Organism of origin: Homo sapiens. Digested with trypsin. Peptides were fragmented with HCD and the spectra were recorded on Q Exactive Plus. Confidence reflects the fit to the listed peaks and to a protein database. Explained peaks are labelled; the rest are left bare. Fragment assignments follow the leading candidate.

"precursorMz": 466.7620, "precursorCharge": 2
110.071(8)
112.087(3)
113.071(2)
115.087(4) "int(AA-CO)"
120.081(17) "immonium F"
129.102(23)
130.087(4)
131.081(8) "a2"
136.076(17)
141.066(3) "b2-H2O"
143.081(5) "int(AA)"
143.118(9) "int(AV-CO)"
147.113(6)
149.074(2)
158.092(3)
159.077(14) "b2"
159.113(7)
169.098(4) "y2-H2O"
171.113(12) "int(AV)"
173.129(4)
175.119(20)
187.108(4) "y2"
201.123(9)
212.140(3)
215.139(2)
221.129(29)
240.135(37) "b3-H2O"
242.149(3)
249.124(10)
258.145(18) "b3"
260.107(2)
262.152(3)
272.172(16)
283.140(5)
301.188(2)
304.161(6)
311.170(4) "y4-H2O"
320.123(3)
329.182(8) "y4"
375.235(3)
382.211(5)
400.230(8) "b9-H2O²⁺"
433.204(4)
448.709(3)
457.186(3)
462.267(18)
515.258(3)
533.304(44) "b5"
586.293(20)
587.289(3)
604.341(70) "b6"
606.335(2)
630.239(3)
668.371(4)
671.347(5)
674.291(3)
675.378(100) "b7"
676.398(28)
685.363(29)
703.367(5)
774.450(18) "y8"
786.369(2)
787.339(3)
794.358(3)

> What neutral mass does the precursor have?
(m/z − 1.00728) × 2 = 931.509 Da.

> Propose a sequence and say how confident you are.
SAVFKAAAAP [0.90]

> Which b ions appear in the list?
b2, b3, b5, b6 and b7.

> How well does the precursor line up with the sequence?
Since the calculated m/z is 466.7636, the error works out to -3.5 ppm.